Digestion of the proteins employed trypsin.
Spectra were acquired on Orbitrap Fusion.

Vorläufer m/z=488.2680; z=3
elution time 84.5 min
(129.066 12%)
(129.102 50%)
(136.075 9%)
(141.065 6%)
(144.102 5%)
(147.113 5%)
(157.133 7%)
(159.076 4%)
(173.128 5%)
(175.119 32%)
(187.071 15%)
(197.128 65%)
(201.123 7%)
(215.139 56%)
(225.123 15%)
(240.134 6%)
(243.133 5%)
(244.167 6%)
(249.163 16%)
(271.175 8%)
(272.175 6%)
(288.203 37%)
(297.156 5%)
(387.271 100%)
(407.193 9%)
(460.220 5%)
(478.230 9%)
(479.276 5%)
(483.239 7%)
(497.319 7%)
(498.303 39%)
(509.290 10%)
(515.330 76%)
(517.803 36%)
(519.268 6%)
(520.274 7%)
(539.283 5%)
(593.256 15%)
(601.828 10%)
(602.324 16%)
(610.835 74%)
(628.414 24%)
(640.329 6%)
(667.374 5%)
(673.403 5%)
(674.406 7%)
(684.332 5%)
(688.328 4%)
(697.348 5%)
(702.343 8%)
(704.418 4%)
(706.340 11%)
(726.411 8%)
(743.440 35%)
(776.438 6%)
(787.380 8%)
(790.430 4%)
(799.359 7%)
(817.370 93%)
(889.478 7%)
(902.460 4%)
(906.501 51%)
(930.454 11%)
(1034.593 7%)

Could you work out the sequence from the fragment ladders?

Given a precursor m/z of 488.2680 and a charge of 3+, the neutral mass equals 1461.782 Da.

Take water plus a proton (19.018) as the start and read the y series from the C-terminus:
y1 175.119: +156.101 = R
y2 288.203: +113.084 = L/I
y3 387.271: +99.068 = V
y4 515.330: +128.059 = Q
y5 628.414: +113.084 = L/I
y6 743.440: +115.026 = D
y7 906.501: +163.061 = Y
y8 1034.593: +128.092 = K
Delta (MH+ - last y): 428.20 = a gap (residues unknown)

The steps fix <428.20>KYDLQVLR, where a mass stands for residues that they leave open. I and L are not distinguished.

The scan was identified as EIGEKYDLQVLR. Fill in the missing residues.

- EIGE: calculated 428.191, observed 428.20
Peptide mass: 1461.783 Da (calculated).

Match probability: 0.99
What each peak is:
  136.075 Y immonium
  159.076 int. GE-CO
  175.119 y1
  187.071 int. GE
  215.139 a2
  225.123 b2-H2O
  243.133 b2
  271.175 y2-NH3
  288.203 y2
  387.271 y3
  407.193 int. KYD
  478.230 int. GEKY
  497.319 y4-H2O
  498.303 y4-NH3
  509.290 y8-NH3++
  515.330 y4
  517.803 y8++
  520.274 int. KYDL
  539.283 b5-H2O
  601.828 y10-H2O++
  602.324 y10-NH3++
  610.835 y10++
  628.414 y5
  667.374 y11++
  702.343 b6-H2O
  726.411 y6-NH3
  743.440 y6
  817.370 b7-H2O
  889.478 y7-NH3
  906.501 y7
  930.454 b8-H2O
  1034.593 y8